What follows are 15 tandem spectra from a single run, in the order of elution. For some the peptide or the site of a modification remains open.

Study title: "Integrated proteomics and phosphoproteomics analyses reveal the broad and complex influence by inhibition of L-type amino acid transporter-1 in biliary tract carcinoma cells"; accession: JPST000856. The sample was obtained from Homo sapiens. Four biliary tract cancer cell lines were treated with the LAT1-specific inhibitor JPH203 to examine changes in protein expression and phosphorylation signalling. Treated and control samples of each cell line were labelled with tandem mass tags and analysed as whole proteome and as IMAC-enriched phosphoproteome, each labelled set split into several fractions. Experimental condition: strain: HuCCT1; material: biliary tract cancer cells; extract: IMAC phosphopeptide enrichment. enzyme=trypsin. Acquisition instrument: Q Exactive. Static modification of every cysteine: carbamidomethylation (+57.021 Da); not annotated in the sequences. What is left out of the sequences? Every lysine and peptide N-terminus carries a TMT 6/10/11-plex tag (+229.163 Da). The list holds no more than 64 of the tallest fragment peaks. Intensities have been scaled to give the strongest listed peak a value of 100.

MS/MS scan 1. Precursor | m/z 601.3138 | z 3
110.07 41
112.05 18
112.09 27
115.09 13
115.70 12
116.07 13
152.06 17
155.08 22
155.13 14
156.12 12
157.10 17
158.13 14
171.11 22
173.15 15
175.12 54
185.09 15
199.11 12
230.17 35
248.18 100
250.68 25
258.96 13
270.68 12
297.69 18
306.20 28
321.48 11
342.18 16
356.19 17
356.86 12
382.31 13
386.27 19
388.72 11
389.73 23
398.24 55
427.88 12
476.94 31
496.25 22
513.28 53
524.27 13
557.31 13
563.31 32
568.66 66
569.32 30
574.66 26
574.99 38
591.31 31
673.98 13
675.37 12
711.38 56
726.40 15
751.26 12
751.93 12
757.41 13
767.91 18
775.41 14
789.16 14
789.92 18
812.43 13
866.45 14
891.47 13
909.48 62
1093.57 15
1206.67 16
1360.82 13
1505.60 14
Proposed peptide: RRS[+79.9663]PSPTPTPGPSR
Probability correct: 0.95
Next best: RRSPS[+79.9663]PTPTPGPSR (confidence 0.05)
Same sequence; the site is what is uncertain.
Molecular formula: C70[13C]4H126N24[15N]O25P; Matched intensity: 38%
Ion assignments (top candidate): 112.09 = imm. R-NH3, 175.12 = y1, 230.17 = intact tag, 306.20 = b3-H3PO4²⁺, 342.18 = y3-NH3, 356.19 = y7²⁺, 386.27 = b1, 398.24 = b5-H3PO4²⁺, 496.25 = y5-NH3, 513.28 = y5, 568.66 = prec-H3PO4³⁺, 711.38 = y7, 812.43 = y8, 891.47 = y9-H2O, 909.48 = y9, 1093.57 = y11

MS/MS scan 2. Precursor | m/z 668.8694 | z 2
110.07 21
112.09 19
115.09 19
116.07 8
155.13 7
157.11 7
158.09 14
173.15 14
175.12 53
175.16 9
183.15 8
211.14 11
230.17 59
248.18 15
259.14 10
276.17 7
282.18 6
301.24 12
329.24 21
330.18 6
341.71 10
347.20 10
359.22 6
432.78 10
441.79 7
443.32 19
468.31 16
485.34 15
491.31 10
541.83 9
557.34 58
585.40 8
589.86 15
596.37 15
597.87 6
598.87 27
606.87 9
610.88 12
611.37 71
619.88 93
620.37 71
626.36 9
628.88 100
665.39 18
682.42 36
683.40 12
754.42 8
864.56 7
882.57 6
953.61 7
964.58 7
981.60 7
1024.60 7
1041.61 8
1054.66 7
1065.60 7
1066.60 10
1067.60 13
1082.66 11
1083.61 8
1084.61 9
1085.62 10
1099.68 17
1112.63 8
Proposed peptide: VRQS[+79.9663]PLATR
Probability correct: 0.99
Next best: none close
Molecular formula: C51[13C]4H99N17[15N]O18P; Matched intensity: 43%
Ion assignments: 112.09 = imm. R-NH3, 157.11 = y1-H2O, 158.09 = y1-NH3, 175.12 = y1, 230.17 = intact tag, 259.14 = y2-NH3, 276.17 = y2, 282.18 = int(PLA), 301.24 = a1, 329.24 = b1, 330.18 = y3-NH3, 341.71 = b4-H3PO4²⁺, 347.20 = y3, 468.31 = b2-NH3, 485.34 = b2, 557.34 = y5, 585.40 = a3, 596.37 = b3-NH3, 619.88 = prec-H3PO4²⁺, 626.36 = y6-H3PO4, 682.42 = b4-H3PO4, 754.42 = y7-H3PO4

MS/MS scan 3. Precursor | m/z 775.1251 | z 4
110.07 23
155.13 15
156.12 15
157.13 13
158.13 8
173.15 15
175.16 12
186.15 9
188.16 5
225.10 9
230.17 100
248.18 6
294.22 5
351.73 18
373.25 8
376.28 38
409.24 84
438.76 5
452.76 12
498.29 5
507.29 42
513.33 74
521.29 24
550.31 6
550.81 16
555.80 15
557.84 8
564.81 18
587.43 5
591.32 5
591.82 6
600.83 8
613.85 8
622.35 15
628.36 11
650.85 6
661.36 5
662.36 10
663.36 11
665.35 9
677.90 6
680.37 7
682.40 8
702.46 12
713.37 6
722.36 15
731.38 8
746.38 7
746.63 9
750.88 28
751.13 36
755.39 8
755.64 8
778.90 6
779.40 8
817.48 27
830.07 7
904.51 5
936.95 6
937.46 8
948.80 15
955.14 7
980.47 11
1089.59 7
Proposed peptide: KDDSHSAEDS[+79.9663]EDEKEDHK
Probability correct: 0.80
Next best: KDDSHS[+79.9663]AEDSEDEKEDHK (confidence 0.20)
Same sequence; the site is what is uncertain.
Ion assignments (top candidate): 110.07 = imm. H, 225.10 = int(SH), 230.17 = intact tag, 294.22 = b1²⁺, 351.73 = b2²⁺, 376.28 = y1, 409.24 = b3²⁺, 452.76 = b4²⁺, 513.33 = y2, 521.29 = b5²⁺, 555.80 = b6-H2O²⁺, 557.84 = y5²⁺, 564.81 = b6²⁺, 587.43 = b1, 591.32 = b7-H2O²⁺, 591.82 = b7-H2O²⁺ M+1, 622.35 = y6²⁺, 628.36 = y3, 702.46 = b2, 722.36 = b9²⁺, 731.38 = int(EDEK), 778.90 = y9-H3PO4²⁺, 779.40 = y9-H3PO4²⁺ M+1, 817.48 = b3, 904.51 = b4

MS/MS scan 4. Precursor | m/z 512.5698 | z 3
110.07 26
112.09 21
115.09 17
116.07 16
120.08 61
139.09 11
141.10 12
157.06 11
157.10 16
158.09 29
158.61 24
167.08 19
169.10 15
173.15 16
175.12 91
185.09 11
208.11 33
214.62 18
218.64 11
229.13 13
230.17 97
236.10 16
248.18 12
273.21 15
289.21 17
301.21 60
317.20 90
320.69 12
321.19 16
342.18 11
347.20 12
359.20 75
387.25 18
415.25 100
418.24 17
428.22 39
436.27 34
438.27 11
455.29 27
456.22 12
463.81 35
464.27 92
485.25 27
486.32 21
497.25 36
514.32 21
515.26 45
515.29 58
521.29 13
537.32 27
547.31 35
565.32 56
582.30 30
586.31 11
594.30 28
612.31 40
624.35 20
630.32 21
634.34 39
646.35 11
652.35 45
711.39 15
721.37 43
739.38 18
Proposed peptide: SFTSSSPSS[+79.9663]PSR
Probability correct: 0.95
Next best: none close
Molecular formula: C58[13C]4H100N16[15N]O26P; Matched intensity: 57%
Ion assignments: 112.09 = imm. R-NH3, 120.08 = imm. F, 157.10 = int(SP-CO), 158.09 = y1-NH3, 167.08 = int(SP-H2O), 175.12 = y1, 185.09 = int(SP), 214.62 = y4-H3PO4²⁺, 230.17 = intact tag, 289.21 = a1, 317.20 = b1, 342.18 = y3-NH3, 359.20 = y3, 428.22 = y4-H3PO4, 436.27 = a2, 464.27 = b2, 515.26 = y5-H3PO4, 537.32 = a3, 547.31 = b3-H2O, 565.32 = b3, 612.31 = y6-H3PO4, 624.35 = a4, 634.34 = b4-H2O, 652.35 = b4, 711.39 = a5, 721.37 = b5-H2O, 739.38 = b5

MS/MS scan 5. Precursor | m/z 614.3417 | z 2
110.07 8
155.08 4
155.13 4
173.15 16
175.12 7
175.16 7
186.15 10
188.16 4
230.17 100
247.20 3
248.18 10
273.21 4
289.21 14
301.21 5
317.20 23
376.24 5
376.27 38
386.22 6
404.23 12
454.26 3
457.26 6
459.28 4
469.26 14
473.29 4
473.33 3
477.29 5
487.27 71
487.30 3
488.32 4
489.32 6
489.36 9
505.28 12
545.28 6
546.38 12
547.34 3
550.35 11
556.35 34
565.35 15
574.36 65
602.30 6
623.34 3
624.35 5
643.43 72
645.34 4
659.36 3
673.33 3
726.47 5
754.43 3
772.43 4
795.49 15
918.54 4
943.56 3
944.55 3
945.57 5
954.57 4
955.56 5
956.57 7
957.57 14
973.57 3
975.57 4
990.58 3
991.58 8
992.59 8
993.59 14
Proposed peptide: SST[+79.9663]PGLK
Probability correct: 0.99
Next best: none close
Molecular formula: C45[13C]8H93N10[15N]2O18P; Matched intensity: 50%
Ion assignments: 230.17 = intact tag, 289.21 = a1, 317.20 = b1, 376.24 = a2, 376.27 = y1, 386.22 = b2-H2O, 404.23 = b2, 487.27 = b3-H3PO4, 489.36 = y2, 546.38 = y3, 565.35 = prec-H3PO4²⁺, 643.43 = y4, 726.47 = y5-H3PO4, 754.43 = b6-H3PO4

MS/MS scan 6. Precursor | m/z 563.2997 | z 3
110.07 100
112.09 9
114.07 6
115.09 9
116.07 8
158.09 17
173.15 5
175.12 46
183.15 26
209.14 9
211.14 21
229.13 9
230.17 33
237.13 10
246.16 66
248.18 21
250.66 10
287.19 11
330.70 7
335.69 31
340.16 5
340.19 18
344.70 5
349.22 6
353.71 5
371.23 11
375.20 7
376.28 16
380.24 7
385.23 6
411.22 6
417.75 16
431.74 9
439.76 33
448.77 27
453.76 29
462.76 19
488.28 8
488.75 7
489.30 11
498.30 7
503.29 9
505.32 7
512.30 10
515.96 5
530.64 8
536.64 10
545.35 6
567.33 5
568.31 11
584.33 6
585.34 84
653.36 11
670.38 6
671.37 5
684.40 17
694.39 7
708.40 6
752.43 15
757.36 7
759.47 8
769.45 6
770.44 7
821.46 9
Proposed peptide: NRTS[+79.9663]VHVPLEAR
Probability correct: 0.95
Next best: NRT[+79.9663]SVHVPLEAR (confidence 0.05)
Same sequence; the site is what is uncertain.
Molecular formula: C66[13C]4H120N22[15N]O23P; Matched intensity: 64%
Ion assignments (top candidate): 110.07 = imm. H, 112.09 = imm. R-NH3, 158.09 = y1-NH3, 175.12 = y1, 183.15 = int(PL-CO), 209.14 = int(VH-CO), 211.14 = int(PL), 229.13 = y2-NH3, 230.17 = intact tag, 237.13 = int(VH), 246.16 = y2, 250.66 = b2²⁺, 335.69 = b4-H3PO4²⁺, 340.19 = int(PLE), 375.20 = y3, 385.23 = b5-H3PO4²⁺, 411.22 = int(PLEA), 453.76 = b6-H3PO4²⁺, 488.28 = y4, 503.29 = b7-H3PO4²⁺, 530.64 = prec-H3PO4³⁺, 567.33 = y5-H2O, 568.31 = y5-NH3, 584.33 = b3-NH3, 585.34 = y5, 670.38 = b4-H3PO4, 684.40 = y6, 708.40 = b11-H3PO4²⁺, 769.45 = b5-H3PO4, 821.46 = y7

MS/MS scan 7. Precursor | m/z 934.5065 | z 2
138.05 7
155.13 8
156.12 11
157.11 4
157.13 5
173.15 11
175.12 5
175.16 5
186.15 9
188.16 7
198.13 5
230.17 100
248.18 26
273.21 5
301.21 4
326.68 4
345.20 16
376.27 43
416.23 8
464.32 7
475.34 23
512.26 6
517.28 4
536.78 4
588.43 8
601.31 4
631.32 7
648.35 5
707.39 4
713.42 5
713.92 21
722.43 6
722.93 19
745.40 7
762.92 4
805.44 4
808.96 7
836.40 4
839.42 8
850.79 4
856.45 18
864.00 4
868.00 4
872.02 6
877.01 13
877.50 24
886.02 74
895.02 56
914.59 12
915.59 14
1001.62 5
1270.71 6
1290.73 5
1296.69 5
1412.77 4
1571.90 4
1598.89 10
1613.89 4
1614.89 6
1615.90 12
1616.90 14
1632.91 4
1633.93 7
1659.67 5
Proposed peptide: DATNRS[+79.9663]PTQIVK
Probability correct: 0.95
Next best: none close
Molecular formula: C71[13C]8H137N20[15N]2O27P; Matched intensity: 33%
Ion assignments: 230.17 = intact tag, 345.20 = b1, 376.27 = y1, 416.23 = b2, 475.34 = y2, 517.28 = b3, 588.43 = y3, 631.32 = b4, 648.35 = b10-H3PO4²⁺, 713.42 = y11-H3PO4²⁺, 856.45 = b6-H3PO4, 914.59 = y6

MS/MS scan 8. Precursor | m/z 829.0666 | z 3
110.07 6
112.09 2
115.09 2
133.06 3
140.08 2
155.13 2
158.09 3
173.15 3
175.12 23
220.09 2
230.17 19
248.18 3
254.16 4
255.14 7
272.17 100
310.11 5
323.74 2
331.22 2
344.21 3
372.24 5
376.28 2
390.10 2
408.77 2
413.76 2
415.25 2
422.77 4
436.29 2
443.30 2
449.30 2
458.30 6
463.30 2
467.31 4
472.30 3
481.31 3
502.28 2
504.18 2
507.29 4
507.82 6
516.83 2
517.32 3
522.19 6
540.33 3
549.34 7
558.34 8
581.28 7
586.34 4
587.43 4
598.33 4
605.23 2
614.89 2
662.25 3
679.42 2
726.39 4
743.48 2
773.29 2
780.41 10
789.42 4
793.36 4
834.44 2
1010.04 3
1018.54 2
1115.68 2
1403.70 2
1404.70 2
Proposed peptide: KSS[+79.9663]TVATLQGT[+79.9663]PDHGDPR
Probability correct: 0.60
Next best: KS[+79.9663]STVATLQGT[+79.9663]PDHGDPR (confidence 0.35)
Same sequence; the site is what is uncertain.
Ion assignments (top candidate): 110.07 = imm. H, 112.09 = imm. R-NH3, 158.09 = y1-NH3, 175.12 = y1, 230.17 = intact tag, 254.16 = y2-H2O, 255.14 = y2-NH3, 272.17 = y2, 310.11 = int(DHG), 372.24 = b3-H3PO4²⁺, 422.77 = b4-H3PO4²⁺, 472.30 = b5-H3PO4²⁺, 507.82 = b6-H3PO4²⁺, 522.19 = int(PDHGD), 558.34 = b7-H3PO4²⁺, 581.28 = y5, 587.43 = b1, 598.33 = b7-H2O²⁺, 614.89 = b8-H3PO4²⁺, 743.48 = b3-H3PO4, 793.36 = y7, 1115.68 = b7-H3PO4

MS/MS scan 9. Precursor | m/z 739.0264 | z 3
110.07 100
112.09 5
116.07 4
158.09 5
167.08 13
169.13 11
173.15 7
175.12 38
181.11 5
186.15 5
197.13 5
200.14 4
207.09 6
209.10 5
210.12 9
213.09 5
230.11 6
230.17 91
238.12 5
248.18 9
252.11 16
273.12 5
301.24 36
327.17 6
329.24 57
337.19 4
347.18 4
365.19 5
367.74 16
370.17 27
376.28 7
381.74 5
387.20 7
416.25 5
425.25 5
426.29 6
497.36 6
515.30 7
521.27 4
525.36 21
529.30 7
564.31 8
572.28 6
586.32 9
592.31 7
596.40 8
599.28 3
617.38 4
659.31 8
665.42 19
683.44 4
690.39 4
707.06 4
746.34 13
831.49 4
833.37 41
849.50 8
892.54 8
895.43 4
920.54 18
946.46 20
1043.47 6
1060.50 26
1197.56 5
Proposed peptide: VPVAS[+79.9663]PSAHNISSSGGAPDR
Probability correct: 0.90
Next best: VPVASPS[+79.9663]AHNISSSGGAPDR (confidence 0.10)
Same sequence; the site is what is uncertain.
Molecular formula: C87[13C]4H149N27[15N]O34P; Matched intensity: 79%
Ion assignments (top candidate): 110.07 = imm. H, 112.09 = imm. R-NH3, 158.09 = y1-NH3, 169.13 = int(PV-CO), 175.12 = y1, 181.11 = int(AH-CO), 197.13 = int(PV), 209.10 = int(AH), 213.09 = int(PD), 230.17 = intact tag, 252.11 = int(HN), 273.12 = y2-NH3, 301.24 = a1, 329.24 = b1, 365.19 = int(HNI), 370.17 = y3-NH3, 387.20 = y3, 426.29 = b2, 497.36 = a3, 525.36 = b3, 529.30 = b9-H3PO4²⁺, 572.28 = y6, 586.32 = b10-H3PO4²⁺, 596.40 = b4, 599.28 = y12²⁺, 659.31 = y7, 665.42 = b5-H3PO4, 746.34 = y8, 833.37 = y9, 849.50 = b7-H3PO4, 920.54 = b8-H3PO4, 946.46 = y10, 1043.47 = y11-NH3, 1060.50 = y11, 1197.56 = y12

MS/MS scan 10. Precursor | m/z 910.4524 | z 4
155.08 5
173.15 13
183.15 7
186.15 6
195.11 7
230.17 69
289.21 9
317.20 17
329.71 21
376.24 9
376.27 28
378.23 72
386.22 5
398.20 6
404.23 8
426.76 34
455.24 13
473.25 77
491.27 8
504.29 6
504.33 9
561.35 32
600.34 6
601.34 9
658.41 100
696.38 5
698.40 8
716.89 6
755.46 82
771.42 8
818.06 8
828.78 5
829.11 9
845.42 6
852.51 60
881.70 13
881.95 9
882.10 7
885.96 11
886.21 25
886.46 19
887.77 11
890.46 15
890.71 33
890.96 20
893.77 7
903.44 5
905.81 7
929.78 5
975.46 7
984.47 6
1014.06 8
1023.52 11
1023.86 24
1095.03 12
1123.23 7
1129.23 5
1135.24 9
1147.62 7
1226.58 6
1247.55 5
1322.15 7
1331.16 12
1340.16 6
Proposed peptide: SSSPAGETEGDREPQARPGEGT[+79.9663]APLPPPGQK
Probability correct: 0.50
Next best: SSSPAGET[+79.9663]EGDREPQARPGEGTAPLPPPGQK (confidence 0.30); SSS[+79.9663]PAGETEGDREPQARPGEGTAPLPPPGQK (confidence 0.05)
Same sequence; the site is what is uncertain.
Ion assignments (top candidate): 155.08 = int(PG), 195.11 = int(PP), 230.17 = intact tag, 289.21 = a1, 317.20 = b1, 329.71 = y4²⁺, 376.24 = a2, 376.27 = y1, 378.23 = y5²⁺, 386.22 = b2-H2O, 404.23 = b2, 426.76 = y6²⁺, 473.25 = b3-H2O, 491.27 = b3, 504.33 = y2, 561.35 = y3, 658.41 = y4, 755.46 = y5, 845.42 = b7, 852.51 = y6, 885.96 = prec-H3PO4⁴⁺, 886.21 = prec-H3PO4⁴⁺ M+1, 886.46 = prec-H3PO4⁴⁺ M+2, 984.47 = b17-NH3²⁺, 1147.62 = y20-H3PO4²⁺, 1247.55 = b11

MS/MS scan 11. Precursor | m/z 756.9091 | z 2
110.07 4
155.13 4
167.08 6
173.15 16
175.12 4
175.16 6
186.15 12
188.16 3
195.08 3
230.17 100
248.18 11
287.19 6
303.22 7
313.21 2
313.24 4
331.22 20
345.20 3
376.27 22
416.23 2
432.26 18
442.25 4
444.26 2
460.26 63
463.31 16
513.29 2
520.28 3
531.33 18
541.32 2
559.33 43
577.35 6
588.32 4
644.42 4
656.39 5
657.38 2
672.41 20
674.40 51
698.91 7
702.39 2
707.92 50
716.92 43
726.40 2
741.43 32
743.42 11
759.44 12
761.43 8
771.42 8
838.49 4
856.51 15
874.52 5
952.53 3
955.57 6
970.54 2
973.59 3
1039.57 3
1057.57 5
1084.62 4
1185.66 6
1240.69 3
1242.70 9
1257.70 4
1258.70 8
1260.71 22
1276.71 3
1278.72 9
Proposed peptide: TEVLS[+79.9663]PNSK
Probability correct: 0.99
Next best: none close
Molecular formula: C57[13C]8H112N13[15N]2O23P; Matched intensity: 67%
Ion assignments: 230.17 = intact tag, 303.22 = a1, 331.22 = b1, 376.27 = y1, 432.26 = a2, 442.25 = b2-H2O, 460.26 = b2, 463.31 = y2, 531.33 = a3, 541.32 = b3-H2O, 559.33 = b3, 577.35 = y3, 644.42 = a4, 656.39 = y4-H2O, 657.38 = y4-NH3, 672.41 = b4, 674.40 = y4, 707.92 = prec-H3PO4²⁺, 741.43 = b5-H3PO4, 743.42 = y5-H3PO4, 838.49 = b6-H3PO4, 856.51 = y6-H3PO4, 952.53 = b7-H3PO4, 955.57 = y7-H3PO4, 1039.57 = b8-H3PO4, 1084.62 = y8-H3PO4

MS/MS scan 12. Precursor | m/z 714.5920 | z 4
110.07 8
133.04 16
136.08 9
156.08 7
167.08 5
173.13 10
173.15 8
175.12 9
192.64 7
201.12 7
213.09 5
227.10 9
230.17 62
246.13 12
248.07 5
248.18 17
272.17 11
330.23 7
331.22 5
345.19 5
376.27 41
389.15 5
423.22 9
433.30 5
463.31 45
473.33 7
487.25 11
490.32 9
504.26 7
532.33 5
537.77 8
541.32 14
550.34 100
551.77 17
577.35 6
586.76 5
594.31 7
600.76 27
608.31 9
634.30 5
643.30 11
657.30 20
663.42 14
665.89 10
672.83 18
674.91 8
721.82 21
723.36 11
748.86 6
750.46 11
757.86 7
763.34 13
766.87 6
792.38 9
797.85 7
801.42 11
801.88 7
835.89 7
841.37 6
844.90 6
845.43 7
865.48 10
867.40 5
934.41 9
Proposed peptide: ESSRSS[+79.9663]QEIETSSCLDSLSSK
Probability correct: 0.35
Next best: ESSRS[+79.9663]SQEIETSSCLDSLSSK (confidence 0.35); ES[+79.9663]SRSSQEIETSSCLDSLSSK (confidence 0.15); ESS[+79.9663]RSSQEIETSSCLDSLSSK (confidence 0.10)
Same sequence; the site is what is uncertain.
Ion assignments (top candidate): 133.04 = imm. C(cam), 173.13 = int(SL-CO), 201.12 = int(SL), 230.17 = intact tag, 248.07 = int(SC), 331.22 = a1, 345.19 = b4²⁺, 376.27 = y1, 389.15 = int(CLD), 423.22 = b6-H3PO4²⁺, 463.31 = y2, 487.25 = b7-H3PO4²⁺, 532.33 = y3-H2O, 550.34 = y3, 551.77 = b8-H3PO4²⁺, 600.76 = b8²⁺, 608.31 = b9-H3PO4²⁺, 657.30 = b9²⁺, 663.42 = y4, 672.83 = b10-H3PO4²⁺, 721.82 = b10²⁺, 723.36 = b11-H3PO4²⁺, 750.46 = y5, 763.34 = b11-H2O²⁺, 766.87 = b12-H3PO4²⁺, 845.43 = b6-H3PO4, 865.48 = y6

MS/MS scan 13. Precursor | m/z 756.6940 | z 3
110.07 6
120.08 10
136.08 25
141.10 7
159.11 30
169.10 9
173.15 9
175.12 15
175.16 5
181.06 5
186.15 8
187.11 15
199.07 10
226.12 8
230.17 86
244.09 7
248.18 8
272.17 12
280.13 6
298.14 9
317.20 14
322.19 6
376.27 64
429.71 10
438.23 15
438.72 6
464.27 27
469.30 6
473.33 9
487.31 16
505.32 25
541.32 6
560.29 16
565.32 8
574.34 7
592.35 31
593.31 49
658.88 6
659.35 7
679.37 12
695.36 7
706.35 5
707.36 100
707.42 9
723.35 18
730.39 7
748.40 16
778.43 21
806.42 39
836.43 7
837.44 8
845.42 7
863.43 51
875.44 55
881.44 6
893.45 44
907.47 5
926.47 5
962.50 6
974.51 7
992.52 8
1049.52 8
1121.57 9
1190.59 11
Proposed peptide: SFENVSVESVDS[+79.9663]SSEK
Probability correct: 0.90
Next best: SFENVSVESVDSS[+79.9663]SEK (confidence 0.05)
Same sequence; the site is what is uncertain.
Molecular formula: C87[13C]8H153N20[15N]2O39P; Matched intensity: 72%
Ion assignments (top candidate): 120.08 = imm. F, 159.11 = int(VS-CO), 169.10 = int(VS-H2O), 187.11 = int(VS), 230.17 = intact tag, 244.09 = int(EN), 317.20 = b1, 376.27 = y1, 464.27 = b2, 487.31 = y2-H2O, 505.32 = y2, 565.32 = a3, 574.34 = y3-H2O, 592.35 = y3, 593.31 = b3, 679.37 = y4, 707.36 = b4, 748.40 = y5-H3PO4, 778.43 = a5, 806.42 = b5, 863.43 = y6-H3PO4, 875.44 = b6-H2O, 893.45 = b6, 962.50 = y7-H3PO4, 974.51 = b7-H2O, 992.52 = b7, 1049.52 = y8-H3PO4, 1121.57 = b8, 1190.59 = b9-H2O

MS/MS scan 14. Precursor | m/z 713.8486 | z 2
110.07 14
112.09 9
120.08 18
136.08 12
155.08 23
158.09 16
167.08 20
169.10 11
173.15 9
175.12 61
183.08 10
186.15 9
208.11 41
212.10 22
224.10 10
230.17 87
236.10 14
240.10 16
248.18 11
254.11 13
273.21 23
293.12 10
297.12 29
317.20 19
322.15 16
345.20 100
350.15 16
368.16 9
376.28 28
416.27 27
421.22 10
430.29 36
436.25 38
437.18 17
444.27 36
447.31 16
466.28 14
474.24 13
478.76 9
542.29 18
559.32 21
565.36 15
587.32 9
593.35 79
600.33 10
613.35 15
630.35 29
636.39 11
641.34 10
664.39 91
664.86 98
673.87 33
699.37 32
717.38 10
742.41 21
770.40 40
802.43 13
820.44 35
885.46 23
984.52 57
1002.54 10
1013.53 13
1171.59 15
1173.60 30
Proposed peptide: DVWS[+79.9663]APSSLR
Probability correct: 0.99
Next best: none close
Molecular formula: C57[13C]4H97N15[15N]O21P; Matched intensity: 40%
Ion assignments: 112.09 = imm. R-NH3, 158.09 = y1-NH3, 175.12 = y1, 230.17 = intact tag, 317.20 = a1, 345.20 = b1, 416.27 = a2, 444.27 = b2, 542.29 = y5-NH3, 559.32 = y5, 664.86 = prec-H3PO4²⁺, 699.37 = b4-H3PO4, 770.40 = b5-H3PO4, 885.46 = y8-H3PO4, 984.52 = y9-H3PO4

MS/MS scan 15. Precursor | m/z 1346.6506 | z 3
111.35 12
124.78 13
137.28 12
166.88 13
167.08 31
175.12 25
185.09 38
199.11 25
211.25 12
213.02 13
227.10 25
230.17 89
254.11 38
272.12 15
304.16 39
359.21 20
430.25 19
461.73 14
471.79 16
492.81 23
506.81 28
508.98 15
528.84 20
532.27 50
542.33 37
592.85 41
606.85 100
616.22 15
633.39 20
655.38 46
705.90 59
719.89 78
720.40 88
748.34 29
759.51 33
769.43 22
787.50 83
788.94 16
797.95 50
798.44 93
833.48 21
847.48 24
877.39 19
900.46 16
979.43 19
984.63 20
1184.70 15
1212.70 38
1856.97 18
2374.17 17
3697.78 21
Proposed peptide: EAKPGAAEPEVGVPSSLS[+79.9663]PSSPSSSWTETDVEER
Probability correct: 0.20
Next best: EAKPGAAEPEVGVPSSLSPSS[+79.9663]PSSSWTETDVEER (confidence 0.15); EAKPGAAEPEVGVPSSLSPSSPSSS[+79.9663]WTETDVEER (confidence 0.10); EAKPGAAEPEVGVPSSLSPSSPSS[+79.9663]SWTETDVEER (confidence 0.05)
Same sequence; the site is what is uncertain.
Ion assignments (top candidate): 167.08 = int(PS-H2O), 175.12 = y1, 185.09 = int(PS), 199.11 = int(EP-CO), 227.10 = int(EP), 230.17 = intact tag, 254.11 = int(AAE-H2O), 272.12 = int(AAE), 304.16 = y2, 359.21 = b1, 430.25 = b2, 506.81 = b6²⁺, 532.27 = y4, 542.33 = b7²⁺, 606.85 = b8²⁺, 655.38 = b9²⁺, 719.89 = b10²⁺, 720.40 = b10²⁺ M+1, 748.34 = y6, 759.51 = a3, 769.43 = b11²⁺, 787.50 = b3, 788.94 = b12-H2O²⁺, 797.95 = b12²⁺, 798.44 = b12²⁺ M+1, 847.48 = b13²⁺, 877.39 = y7, 1184.70 = a8, 1212.70 = b8